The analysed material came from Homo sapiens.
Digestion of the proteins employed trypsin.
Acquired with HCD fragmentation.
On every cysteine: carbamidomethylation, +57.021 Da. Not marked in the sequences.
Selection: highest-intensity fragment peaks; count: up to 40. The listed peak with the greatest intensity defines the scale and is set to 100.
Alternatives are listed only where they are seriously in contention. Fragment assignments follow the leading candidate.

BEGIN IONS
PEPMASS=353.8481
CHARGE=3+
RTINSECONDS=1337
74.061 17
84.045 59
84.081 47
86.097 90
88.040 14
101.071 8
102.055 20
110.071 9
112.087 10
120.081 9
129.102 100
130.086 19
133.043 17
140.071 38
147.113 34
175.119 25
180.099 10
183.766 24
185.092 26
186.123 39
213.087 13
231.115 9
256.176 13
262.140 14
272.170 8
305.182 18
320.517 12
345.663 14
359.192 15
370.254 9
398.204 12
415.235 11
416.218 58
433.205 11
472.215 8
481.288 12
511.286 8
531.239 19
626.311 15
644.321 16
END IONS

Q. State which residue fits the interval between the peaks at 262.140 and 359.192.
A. The gap equals 97.052 and corresponds to proline (P), which has a residue mass of 97.053.

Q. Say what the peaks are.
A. 147.113: y1 +K | 74.061: y1^2+ | 262.140: y2 +D | 359.192: y3 +P | 180.099: y3^2+ | 531.239: y5 +DG | 416.218: b4 | 644.321: b6 +LD | 129.102: y1-H2O | 130.086: y1-NH3 | 213.087: b2-H2O | 398.204: b4-H2O | 511.286: b5-H2O | 626.311: b6-H2O | 102.055: a1 | 84.045: imm(E-H2O) | 84.081: imm(K-NH3) | 86.097: imm(L/I) | 88.040: imm(D)

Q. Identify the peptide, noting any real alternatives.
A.
1) ETGKLDGPDK [99%]

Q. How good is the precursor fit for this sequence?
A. The calculated value is m/z 353.8487, and the resulting error is -1.8 ppm.

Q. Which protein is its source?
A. NAD-dependent protein deacetylase sirtuin-3, mitochondrial (SIRT3, Q9NTG7), residues 390 to 399.

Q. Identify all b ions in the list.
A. b4 and b6.